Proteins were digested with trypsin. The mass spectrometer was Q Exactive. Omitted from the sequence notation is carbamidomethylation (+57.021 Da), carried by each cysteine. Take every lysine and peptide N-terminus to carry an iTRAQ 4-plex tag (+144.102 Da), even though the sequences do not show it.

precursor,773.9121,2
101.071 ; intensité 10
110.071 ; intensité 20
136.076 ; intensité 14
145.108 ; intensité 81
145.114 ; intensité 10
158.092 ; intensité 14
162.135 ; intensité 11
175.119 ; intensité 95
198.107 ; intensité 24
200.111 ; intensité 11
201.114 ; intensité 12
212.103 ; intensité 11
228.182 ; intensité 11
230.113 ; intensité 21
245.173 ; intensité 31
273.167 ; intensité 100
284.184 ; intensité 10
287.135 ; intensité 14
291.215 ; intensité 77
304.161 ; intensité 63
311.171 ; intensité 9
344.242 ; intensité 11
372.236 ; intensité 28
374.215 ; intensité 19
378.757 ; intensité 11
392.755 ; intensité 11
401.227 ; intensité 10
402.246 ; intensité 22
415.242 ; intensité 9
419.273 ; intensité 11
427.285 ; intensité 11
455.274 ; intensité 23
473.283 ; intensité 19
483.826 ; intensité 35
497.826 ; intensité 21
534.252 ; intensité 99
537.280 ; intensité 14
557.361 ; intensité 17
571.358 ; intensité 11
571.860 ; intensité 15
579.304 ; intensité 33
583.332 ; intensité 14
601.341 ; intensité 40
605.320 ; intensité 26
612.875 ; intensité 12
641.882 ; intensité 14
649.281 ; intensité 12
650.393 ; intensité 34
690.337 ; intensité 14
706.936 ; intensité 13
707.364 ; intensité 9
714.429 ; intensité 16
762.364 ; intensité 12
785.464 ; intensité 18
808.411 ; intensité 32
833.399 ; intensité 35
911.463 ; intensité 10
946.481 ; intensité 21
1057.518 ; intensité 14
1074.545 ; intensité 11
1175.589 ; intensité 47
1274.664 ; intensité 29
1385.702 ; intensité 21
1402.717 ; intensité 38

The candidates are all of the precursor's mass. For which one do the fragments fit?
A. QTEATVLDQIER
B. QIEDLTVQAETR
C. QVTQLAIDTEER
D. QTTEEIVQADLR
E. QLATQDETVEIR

C

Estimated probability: 99%
Fragment annotation: y(1) +R = 175.12 | y(2) +E = 304.16 | y(4) +TE = 534.25 | y(5) +D = 649.28 | y(6) +I = 762.36 | y(7) +A = 833.40 | y(8) +L = 946.48 | y(9) +Q = 1074.55 | y(10) +T = 1175.59 | y(11) +V = 1274.66 | b(1) +Q = 273.17 | b(2) +V = 372.24 | b(3) +T = 473.28 | b(4) +Q = 601.34 | b(5) +L = 714.43 | b(6) +A = 785.46 | y(1)-NH3 = 158.09 | y(2)-NH3 = 287.14 | y(9)-NH3 = 1057.52 | b(3)-H2O = 455.27 | b(4)-H2O = 583.33 | a(1) = 245.17 | a(2) = 344.24 | TQ-H2O internal = 212.10 | TQ internal = 230.11 | immonium Q = 101.07 | tag ion = 145.11